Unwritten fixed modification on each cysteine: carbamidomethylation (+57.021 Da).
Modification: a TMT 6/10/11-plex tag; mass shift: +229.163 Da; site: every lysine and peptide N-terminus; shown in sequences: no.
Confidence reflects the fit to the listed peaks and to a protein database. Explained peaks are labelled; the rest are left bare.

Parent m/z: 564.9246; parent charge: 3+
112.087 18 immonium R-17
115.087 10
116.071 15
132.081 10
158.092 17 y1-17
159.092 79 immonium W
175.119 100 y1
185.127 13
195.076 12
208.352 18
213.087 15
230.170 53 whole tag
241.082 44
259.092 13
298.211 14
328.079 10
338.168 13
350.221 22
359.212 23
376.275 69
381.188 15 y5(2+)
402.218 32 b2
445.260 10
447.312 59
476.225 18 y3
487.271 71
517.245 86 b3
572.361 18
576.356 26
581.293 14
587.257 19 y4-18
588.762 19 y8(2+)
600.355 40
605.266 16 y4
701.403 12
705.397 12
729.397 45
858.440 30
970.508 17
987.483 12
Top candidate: GDDWNDREWDR
P(correct): 0.99
Alternative assignments: n/a
Mods: only the fixed ones
Elemental formula: C69[13C]4H102N21[15N]O25
Calculated monoisotopic mass: 1691.7491 Da
Mass error: +1.7 ppm
Matched intensity: 41%
Backbone bonds with an ion: 6 of 10
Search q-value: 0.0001
Protein's organism: Homo sapiens
Precursor neutral mass: 1691.752 Da
Probably mixed in: EQLEEEEEAK (3+), giving y1 376.275, y2 447.312, b2 487.271, y3 576.356, b3 600.355, y4 705.397, b4 729.397, b5 858.440, b6 987.483

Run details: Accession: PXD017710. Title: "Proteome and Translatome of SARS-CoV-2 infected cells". The sample under study is from Homo sapiens. Sample conditions: run type: fraction series; material: cells; fraction: 1. Proteolytic enzyme: trypsin. Instrument used: Q Exactive HF. Fragmentation used: HCD.